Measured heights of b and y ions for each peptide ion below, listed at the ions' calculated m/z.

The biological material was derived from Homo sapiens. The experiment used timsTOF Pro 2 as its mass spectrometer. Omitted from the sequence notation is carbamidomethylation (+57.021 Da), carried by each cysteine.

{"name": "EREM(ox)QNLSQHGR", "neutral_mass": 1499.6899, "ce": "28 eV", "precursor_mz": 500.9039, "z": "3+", "peaks": [
  {"mz": 292.649, "intensity": 28, "annotation": "y5++"},
  {"mz": 369.199, "intensity": 55, "annotation": "y3+"},
  {"mz": 402.669, "intensity": 43, "annotation": "b6++"},
  {"mz": 459.211, "intensity": 100, "annotation": "b7++"},
  {"mz": 470.241, "intensity": 10, "annotation": "y8++"},
  {"mz": 497.258, "intensity": 41, "annotation": "y4+"},
  {"mz": 562.229, "intensity": 24, "annotation": "b4+"},
  {"mz": 584.290, "intensity": 40, "annotation": "y5+"},
  {"mz": 608.280, "intensity": 27, "annotation": "y10++"},
  {"mz": 635.286, "intensity": 39, "annotation": "b10++"},
  {"mz": 690.288, "intensity": 31, "annotation": "b5+"},
  {"mz": 697.374, "intensity": 32, "annotation": "y6+"},
  {"mz": 804.331, "intensity": 50, "annotation": "b6+"},
  {"mz": 811.417, "intensity": 36, "annotation": "y7+"},
  {"mz": 917.415, "intensity": 34, "annotation": "b7+"},
  {"mz": 1004.447, "intensity": 40, "annotation": "b8+"},
  {"mz": 1132.505, "intensity": 5, "annotation": "b9+"}
]}

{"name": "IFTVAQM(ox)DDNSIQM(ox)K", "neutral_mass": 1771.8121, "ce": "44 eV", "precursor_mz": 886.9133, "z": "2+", "peaks": [
  {"mz": 261.160, "intensity": 46, "annotation": "b2+"},
  {"mz": 362.207, "intensity": 72, "annotation": "b3+"},
  {"mz": 422.207, "intensity": 65, "annotation": "y3+"},
  {"mz": 461.276, "intensity": 91, "annotation": "b4+"},
  {"mz": 532.313, "intensity": 55, "annotation": "b5+"},
  {"mz": 535.291, "intensity": 48, "annotation": "y4+"},
  {"mz": 622.323, "intensity": 44, "annotation": "y5+"},
  {"mz": 660.372, "intensity": 37, "annotation": "b6+"},
  {"mz": 736.366, "intensity": 56, "annotation": "y6+"},
  {"mz": 807.407, "intensity": 30, "annotation": "b7+"},
  {"mz": 851.393, "intensity": 56, "annotation": "y7+"},
  {"mz": 966.420, "intensity": 100, "annotation": "y8+"},
  {"mz": 1037.461, "intensity": 23, "annotation": "b9+"},
  {"mz": 1113.455, "intensity": 35, "annotation": "y9+"},
  {"mz": 1151.504, "intensity": 58, "annotation": "b10+"},
  {"mz": 1241.514, "intensity": 38, "annotation": "y10+"},
  {"mz": 1312.551, "intensity": 87, "annotation": "y11+"},
  {"mz": 1351.620, "intensity": 79, "annotation": "b12+"}
]}

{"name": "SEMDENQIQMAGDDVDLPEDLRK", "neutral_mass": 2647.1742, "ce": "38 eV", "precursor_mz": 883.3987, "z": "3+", "peaks": [
  {"mz": 217.082, "intensity": 50, "annotation": "b2+"},
  {"mz": 348.122, "intensity": 32, "annotation": "b3+"},
  {"mz": 379.214, "intensity": 51, "annotation": "y6++"},
  {"mz": 416.298, "intensity": 38, "annotation": "y3+"},
  {"mz": 435.756, "intensity": 53, "annotation": "y7++"},
  {"mz": 463.149, "intensity": 78, "annotation": "b4+"},
  {"mz": 531.325, "intensity": 30, "annotation": "y4+"},
  {"mz": 542.803, "intensity": 48, "annotation": "y9++"},
  {"mz": 592.192, "intensity": 44, "annotation": "b5+"},
  {"mz": 600.317, "intensity": 58, "annotation": "y10++"},
  {"mz": 660.367, "intensity": 34, "annotation": "y5+"},
  {"mz": 686.341, "intensity": 61, "annotation": "y12++"},
  {"mz": 706.235, "intensity": 36, "annotation": "b6+"},
  {"mz": 721.860, "intensity": 37, "annotation": "y13++"},
  {"mz": 757.420, "intensity": 35, "annotation": "y6+"},
  {"mz": 787.380, "intensity": 32, "annotation": "y14++"},
  {"mz": 834.293, "intensity": 29, "annotation": "b7+"},
  {"mz": 851.409, "intensity": 52, "annotation": "y15++"},
  {"mz": 870.504, "intensity": 29, "annotation": "y7+"},
  {"mz": 907.951, "intensity": 57, "annotation": "y16++"},
  {"mz": 947.378, "intensity": 35, "annotation": "b8+"},
  {"mz": 971.981, "intensity": 44, "annotation": "y17++"},
  {"mz": 985.531, "intensity": 13, "annotation": "y8+"},
  {"mz": 1029.002, "intensity": 79, "annotation": "y18++"},
  {"mz": 1075.436, "intensity": 57, "annotation": "b9+"},
  {"mz": 1084.600, "intensity": 32, "annotation": "y9+"},
  {"mz": 1093.523, "intensity": 47, "annotation": "y19++"},
  {"mz": 1151.037, "intensity": 100, "annotation": "y20++"},
  {"mz": 1206.477, "intensity": 22, "annotation": "b10+"},
  {"mz": 1216.557, "intensity": 41, "annotation": "y21++"},
  {"mz": 1277.514, "intensity": 30, "annotation": "b11+"},
  {"mz": 1281.078, "intensity": 58, "annotation": "y22++"}
]}